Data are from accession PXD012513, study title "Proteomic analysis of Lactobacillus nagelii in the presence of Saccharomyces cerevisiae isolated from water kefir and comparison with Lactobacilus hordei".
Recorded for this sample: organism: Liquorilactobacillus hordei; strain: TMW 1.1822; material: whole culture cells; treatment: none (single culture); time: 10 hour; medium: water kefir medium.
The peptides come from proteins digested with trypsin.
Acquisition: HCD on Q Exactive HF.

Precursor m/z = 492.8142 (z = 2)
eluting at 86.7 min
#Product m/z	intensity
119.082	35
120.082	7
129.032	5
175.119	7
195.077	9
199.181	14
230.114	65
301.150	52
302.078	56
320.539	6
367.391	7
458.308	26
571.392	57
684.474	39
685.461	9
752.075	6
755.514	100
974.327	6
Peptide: TQAILGILR
Reliability: 99%
Other candidates: none found
PTMs: none | Formula: C44H81N13O12 | Calculated monoisotopic mass: 983.6128 Da | Error: +1.1 ppm | Bond coverage: 5 of 8 | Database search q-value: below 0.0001 | Precursor neutral mass: 983.614 Da | Order taken from the database: T1-Q2, G6-L8
Identified fragments: {"175.119": "y1", "230.114": "b2", "301.150": "b3", "458.308": "y4", "571.392": "y5", "684.474": "y6", "755.514": "y7"}